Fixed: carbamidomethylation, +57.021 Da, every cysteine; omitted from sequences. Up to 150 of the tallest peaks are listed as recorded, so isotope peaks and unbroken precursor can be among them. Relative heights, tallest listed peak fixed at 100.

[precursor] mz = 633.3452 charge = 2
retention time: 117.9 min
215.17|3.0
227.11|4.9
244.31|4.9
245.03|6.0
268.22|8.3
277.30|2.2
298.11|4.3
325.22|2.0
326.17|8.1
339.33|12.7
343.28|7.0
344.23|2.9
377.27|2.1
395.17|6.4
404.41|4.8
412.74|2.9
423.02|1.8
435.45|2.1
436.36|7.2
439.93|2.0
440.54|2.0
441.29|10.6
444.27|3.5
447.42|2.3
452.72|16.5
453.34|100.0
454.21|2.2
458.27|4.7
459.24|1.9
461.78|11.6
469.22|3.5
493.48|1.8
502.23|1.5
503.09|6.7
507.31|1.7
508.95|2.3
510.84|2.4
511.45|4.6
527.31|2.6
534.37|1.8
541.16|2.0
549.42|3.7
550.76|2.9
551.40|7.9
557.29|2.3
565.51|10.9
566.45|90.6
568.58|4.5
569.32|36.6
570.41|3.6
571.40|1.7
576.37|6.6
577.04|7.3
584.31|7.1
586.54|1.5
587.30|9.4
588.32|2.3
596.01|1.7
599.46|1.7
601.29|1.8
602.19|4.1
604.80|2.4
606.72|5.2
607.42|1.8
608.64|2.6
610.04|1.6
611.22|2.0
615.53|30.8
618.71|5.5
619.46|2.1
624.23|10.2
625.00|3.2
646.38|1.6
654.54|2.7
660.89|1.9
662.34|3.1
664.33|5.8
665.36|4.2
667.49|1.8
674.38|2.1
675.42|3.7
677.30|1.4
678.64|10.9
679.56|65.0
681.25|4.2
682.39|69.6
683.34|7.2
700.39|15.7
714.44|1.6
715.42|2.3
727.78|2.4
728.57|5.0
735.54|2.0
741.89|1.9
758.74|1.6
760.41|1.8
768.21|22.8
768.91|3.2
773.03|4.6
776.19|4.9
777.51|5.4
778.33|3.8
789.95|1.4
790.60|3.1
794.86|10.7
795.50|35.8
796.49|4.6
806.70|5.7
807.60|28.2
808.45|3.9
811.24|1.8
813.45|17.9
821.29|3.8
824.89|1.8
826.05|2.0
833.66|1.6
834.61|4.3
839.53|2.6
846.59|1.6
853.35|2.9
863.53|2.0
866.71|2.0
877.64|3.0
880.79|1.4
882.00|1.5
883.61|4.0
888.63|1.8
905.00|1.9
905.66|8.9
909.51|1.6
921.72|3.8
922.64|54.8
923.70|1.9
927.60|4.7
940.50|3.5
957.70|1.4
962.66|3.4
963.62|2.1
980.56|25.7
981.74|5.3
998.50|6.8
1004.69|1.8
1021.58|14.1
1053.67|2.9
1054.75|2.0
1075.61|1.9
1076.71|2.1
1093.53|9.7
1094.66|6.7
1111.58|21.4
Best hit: EDVDQLINALK(+8) (almost certain, 99%)
PTMs: a heavy SILAC label on K11
Matched intensity: 61%
Backbone bonds with an ion: 9 of 10
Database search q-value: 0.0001
Organism: Staphylococcus aureus
Precursor neutral mass: 1264.676 Da
Stretches of unproven order: E1-D2
What each peak is:
227.11  b(2)-18
268.22  y(2)
326.17  b(3)-18
339.33  y(3)
436.36  y(4)-17
441.29  b(4)-18
453.34  y(4)
454.21  y(4) 13C
461.78  y(8)^2+
549.42  y(5)-17
566.45  y(5)
569.32  b(5)-18 or y(10)^2+
587.30  b(5)
588.32  b(5) 13C
624.23  precursor-18^2+
679.56  y(6)
682.39  b(6)-18
700.39  b(6)
790.60  y(7)-17
795.50  b(7)-18
807.60  y(7)
808.45  y(7) 13C
813.45  b(7)
905.66  y(8)-17
922.64  y(8)
923.70  y(8) 13C
927.60  b(8)
980.56  b(9)-18
981.74  b(9)-18 13C
998.50  b(9)
1021.58  y(9)
1093.53  b(10)-18
1111.58  b(10)

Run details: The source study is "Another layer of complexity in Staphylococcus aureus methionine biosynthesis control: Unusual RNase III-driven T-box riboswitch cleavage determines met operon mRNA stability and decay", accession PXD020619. Species of origin: Staphylococcus aureus subsp. aureus str. Newman. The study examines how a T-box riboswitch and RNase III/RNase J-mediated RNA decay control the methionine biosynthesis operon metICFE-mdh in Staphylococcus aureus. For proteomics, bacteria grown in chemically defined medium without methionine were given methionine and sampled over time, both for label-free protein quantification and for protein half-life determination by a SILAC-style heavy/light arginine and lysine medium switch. For digestion, trypsin was used. Precursor fragmentation: CID. Fragments were measured at unit resolution, so match them within 0.5 m/z.